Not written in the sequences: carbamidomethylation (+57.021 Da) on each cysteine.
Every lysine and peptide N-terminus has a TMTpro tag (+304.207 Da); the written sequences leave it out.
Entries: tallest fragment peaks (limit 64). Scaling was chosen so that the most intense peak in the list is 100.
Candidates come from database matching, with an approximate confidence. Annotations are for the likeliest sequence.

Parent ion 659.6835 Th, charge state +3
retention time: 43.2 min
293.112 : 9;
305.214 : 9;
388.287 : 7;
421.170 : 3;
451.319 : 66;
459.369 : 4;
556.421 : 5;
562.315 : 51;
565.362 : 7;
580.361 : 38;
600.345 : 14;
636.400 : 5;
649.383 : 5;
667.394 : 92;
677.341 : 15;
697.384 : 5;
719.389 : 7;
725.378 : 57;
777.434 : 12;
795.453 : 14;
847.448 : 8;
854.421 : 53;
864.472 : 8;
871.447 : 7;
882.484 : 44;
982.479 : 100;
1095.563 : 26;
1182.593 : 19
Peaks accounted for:
* 451.319 = y_1 +K
* 580.361 = y_2 +E
* 667.394 = y_3 +S
* 795.453 = y_4 +Q
* 882.484 = y_5 +S
* 562.315 = b_2 +EQ
* 725.378 = b_3 +Y
* 854.421 = b_4 +E
* 982.479 = b_5 +Q
* 1095.563 = b_6 +L
* 1182.593 = b_7 +S
* 649.383 = y_3-H2O
* 777.434 = y_4-H2O
* 864.472 = y_5-H2O
* 697.384 = a_3
* 293.112 = int YE
* 421.170 = int QYE
* 305.214 = whole tag
Best hit: EQYEQLSQSEK
ID confidence: 99%
Modifications: only the fixed ones; Calculated monoisotopic mass: 1976.0348 Da; Mass error: -3.1 ppm; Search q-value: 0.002; Protein match: Partitioning defective 3 homolog (PARD3, Q8TEW0); Observed mass: 1976.029 Da; Order not fixed by the main ion series: E1-Q2

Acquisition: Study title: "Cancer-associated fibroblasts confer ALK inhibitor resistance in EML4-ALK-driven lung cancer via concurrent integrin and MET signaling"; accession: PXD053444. Source species: Homo sapiens. Recorded for this sample: run type: fraction series; extract: whole proteome (no phospho-enrichment); tmt channels: vehicle (DMSO) or ALK inhibitor (AL1), monoculture or coculture with fibroblasts, 4 replicates each; fraction: 07. Protease: trypsin. The spectra were recorded on Q Exactive.